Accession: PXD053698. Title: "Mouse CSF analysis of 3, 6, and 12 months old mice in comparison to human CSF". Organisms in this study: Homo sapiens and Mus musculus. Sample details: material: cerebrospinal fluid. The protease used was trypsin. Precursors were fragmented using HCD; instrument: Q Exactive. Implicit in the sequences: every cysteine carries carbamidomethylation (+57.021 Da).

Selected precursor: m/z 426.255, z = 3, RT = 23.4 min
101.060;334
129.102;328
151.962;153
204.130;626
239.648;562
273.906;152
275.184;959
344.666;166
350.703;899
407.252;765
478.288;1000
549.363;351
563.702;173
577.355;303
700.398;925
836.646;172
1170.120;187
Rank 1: RLHAVPAANTVK, good
PTMs: none
Elemental formula: C56H97N19O15
Theoretical neutral mass: 1275.7412 Da
Matched intensity: 71%
Bonds covered: 3 of 11
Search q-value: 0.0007
Order taken from the database: R1-H3, P6-K12
Interpreted peaks: 129.10 y1-18, 204.13 b3^2, 239.65 b4^2, 350.70 y7^2, 407.25 b3, 478.29 b4, 549.36 a5, 577.36 b5, 700.40 y7